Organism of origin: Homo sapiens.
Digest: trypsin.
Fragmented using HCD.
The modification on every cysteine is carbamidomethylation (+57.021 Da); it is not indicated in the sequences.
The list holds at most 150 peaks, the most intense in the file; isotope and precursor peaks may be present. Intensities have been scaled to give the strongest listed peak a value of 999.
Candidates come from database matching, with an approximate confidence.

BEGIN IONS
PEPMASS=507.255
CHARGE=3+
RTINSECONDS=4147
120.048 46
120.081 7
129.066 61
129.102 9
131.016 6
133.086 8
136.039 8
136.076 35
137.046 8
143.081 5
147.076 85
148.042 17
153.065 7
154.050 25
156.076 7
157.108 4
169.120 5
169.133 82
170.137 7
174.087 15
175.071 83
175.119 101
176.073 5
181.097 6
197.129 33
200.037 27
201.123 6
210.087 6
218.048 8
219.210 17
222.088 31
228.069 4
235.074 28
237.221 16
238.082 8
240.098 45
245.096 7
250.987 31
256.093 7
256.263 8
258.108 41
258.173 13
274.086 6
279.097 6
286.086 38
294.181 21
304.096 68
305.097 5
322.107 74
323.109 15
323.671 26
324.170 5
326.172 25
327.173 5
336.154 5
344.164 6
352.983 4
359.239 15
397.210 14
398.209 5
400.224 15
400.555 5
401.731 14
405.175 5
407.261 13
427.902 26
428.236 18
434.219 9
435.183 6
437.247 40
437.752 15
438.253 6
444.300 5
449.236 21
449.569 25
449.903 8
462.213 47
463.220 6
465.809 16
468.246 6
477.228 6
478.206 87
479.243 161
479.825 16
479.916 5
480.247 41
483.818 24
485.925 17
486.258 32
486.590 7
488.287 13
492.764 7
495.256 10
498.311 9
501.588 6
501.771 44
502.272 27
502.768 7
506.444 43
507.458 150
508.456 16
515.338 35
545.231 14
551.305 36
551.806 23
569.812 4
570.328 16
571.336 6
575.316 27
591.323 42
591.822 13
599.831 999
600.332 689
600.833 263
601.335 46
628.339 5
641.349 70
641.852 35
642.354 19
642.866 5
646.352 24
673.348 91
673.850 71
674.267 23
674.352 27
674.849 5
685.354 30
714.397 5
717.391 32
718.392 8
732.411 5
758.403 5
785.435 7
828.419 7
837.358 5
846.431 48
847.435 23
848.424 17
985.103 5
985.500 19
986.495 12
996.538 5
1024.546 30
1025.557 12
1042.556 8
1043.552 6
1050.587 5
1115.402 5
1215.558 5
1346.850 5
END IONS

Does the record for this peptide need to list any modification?
Modified: yes (oxidation on M3).

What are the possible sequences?
SSM[+15.9949]PVEAASEALRR
Confidence: 0.99
Other contenders: none close

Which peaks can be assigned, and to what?
143.081	int. AA
147.076	a2
157.108	y1-H2O
169.133	int. PV-CO
170.137	int. PV-CO isotope
175.071	b2
175.119	y1
176.073	b2 isotope
197.129	int. PV
235.074	int. SM[+15.9949]
245.096	int. M[+15.9949]P
258.108	b3-CH4SO
258.173	y4++
304.096	b3-H2O
305.097	b3-H2O isotope
322.107	b3
323.109	b3 isotope
326.172	int. PVE
327.173	int. PVE isotope
344.164	int. M[+15.9949]PV
397.210	int. PVEA
398.209	int. PVEA isotope
400.224	y11+++
400.555	y11+++ isotope
401.731	y7++
437.247	y8++
437.752	y8++ isotope
438.253	y8++ 2nd isotope
444.300	y3
449.236	y12+++
449.569	y12+++ isotope
449.903	y12+++ 2nd isotope
468.246	int. PVEAA
485.925	precursor-CH4SO+++
492.764	y9-H2O++
498.311	y4-NH3
501.771	y9++
502.272	y9++ isotope
515.338	y4
551.305	y10++
551.806	y10++ isotope
591.323	y11-NH3++
591.822	y11-NH3++ isotope
599.831	y11++
600.332	y11++ isotope
600.833	y11++ 2nd isotope
601.335	y11++ 3rd isotope
641.349	y12-CH4SO++
641.852	y12-CH4SO++ isotope
642.354	y12-CH4SO++ 2nd isotope
673.348	y12++
673.850	y12++ isotope
674.352	y12++ 2nd isotope
674.849	y12++ 3rd isotope
985.500	y9-NH3
986.495	y9-NH3 isotope